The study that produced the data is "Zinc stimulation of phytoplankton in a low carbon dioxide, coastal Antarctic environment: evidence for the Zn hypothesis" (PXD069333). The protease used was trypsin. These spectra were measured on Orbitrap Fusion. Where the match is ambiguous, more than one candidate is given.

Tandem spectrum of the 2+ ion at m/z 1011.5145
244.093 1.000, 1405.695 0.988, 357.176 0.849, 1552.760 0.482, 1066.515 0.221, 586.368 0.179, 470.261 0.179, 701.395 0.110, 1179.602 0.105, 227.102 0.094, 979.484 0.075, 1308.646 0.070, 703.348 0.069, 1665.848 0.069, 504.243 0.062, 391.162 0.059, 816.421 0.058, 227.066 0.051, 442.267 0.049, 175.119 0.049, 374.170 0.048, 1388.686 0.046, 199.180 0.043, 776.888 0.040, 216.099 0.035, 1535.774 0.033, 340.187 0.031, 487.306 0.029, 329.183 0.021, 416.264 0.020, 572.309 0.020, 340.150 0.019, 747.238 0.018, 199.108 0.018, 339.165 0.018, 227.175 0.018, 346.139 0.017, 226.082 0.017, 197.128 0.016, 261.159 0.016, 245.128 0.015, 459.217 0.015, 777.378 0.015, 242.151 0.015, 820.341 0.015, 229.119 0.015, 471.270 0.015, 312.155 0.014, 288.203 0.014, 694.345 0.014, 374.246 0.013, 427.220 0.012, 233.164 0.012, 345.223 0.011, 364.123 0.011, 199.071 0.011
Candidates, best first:
* DQLIFPEISYDDVAQLR, confident, 99%
Mods: none | Calculated monoisotopic mass: 2021.0106 Da | Error: +1.9 ppm | Bond coverage: 14 of 16 | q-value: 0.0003
Annotated peaks: 175.119 (y1) | 199.108 (int(PE-CO)) | 199.180 (int(LI-CO)) | 216.099 (a2) | 226.082 (b2-H2O) | 227.066 (b2-NH3) | 227.102 (int(PE)) | 227.175 (int(LI)) | 233.164 (int(IF-CO)) | 242.151 (int(QL)) | 244.093 (b2) | 245.128 (int(FP)) | 261.159 (int(IF)) | 288.203 (y2) | 329.183 (a3) | 339.165 (b3-H2O) | 340.150 (b3-NH3) | 340.187 (int(PEI)) | 357.176 (b3) | 374.170 (int(FPE)) | 374.246 (int(LIF)) | 416.264 (y3) | 427.220 (int(PEIS)) | 442.267 (a4) | 470.261 (b4) | 586.368 (y5) | 694.345 (y12-H2O(2+)) | 701.395 (y6) | 703.348 (y12(2+)) | 776.888 (y13(2+)) | 816.421 (y7) | 979.484 (y8) | 1066.515 (y9) | 1179.602 (y10) | 1308.646 (y11) | 1405.695 (y12) | 1552.760 (y13) | 1665.848 (y14)